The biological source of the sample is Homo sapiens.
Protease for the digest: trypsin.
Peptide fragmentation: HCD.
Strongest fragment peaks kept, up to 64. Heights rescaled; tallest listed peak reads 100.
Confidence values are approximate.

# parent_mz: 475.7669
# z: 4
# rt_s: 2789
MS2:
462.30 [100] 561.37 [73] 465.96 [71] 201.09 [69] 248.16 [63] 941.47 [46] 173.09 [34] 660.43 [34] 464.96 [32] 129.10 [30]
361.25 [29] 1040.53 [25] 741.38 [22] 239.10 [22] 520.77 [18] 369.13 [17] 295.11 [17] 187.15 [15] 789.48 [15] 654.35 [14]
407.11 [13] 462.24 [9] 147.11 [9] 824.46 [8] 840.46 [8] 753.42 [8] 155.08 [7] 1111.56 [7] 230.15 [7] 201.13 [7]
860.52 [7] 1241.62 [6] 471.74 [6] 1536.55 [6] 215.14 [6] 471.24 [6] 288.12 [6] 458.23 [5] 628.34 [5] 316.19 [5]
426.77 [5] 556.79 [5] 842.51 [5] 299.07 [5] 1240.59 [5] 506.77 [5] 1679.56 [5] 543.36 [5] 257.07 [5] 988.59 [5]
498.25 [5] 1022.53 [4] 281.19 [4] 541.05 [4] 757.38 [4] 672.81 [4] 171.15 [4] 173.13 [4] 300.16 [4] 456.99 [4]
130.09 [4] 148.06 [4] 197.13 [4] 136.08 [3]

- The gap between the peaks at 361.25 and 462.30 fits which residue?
  Observed 101.05, residue mass 101.05, matched to threonine (T).

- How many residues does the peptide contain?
  18 amino acid residues.

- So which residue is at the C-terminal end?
  K, that is, lysine.

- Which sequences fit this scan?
  - AESPVKEEAVAEVVTITK (99%)

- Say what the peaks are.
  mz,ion
129.10,y1-H2O
130.09,y1-NH3
147.11,y1
173.09,a2
173.13,int VT-CO
187.15,int TI-CO
197.13,int PV
201.09,b2
201.13,int VT
215.14,int TI
230.15,y2-H2O
248.16,y2
281.19,y5 2+
288.12,b3
300.16,int EAV
316.19,int TIT
361.25,y3
458.23,int KEEA
462.24,b9-H2O 2+
462.30,y4
471.24,b9 2+
520.77,b10 2+
543.36,y5-H2O
561.37,y5
654.35,int PVKEEA
660.43,y6
741.38,b7
789.48,y7
842.51,y8-H2O
860.52,y8
941.47,b9
1022.53,b10-H2O
1040.53,b10
1111.56,b11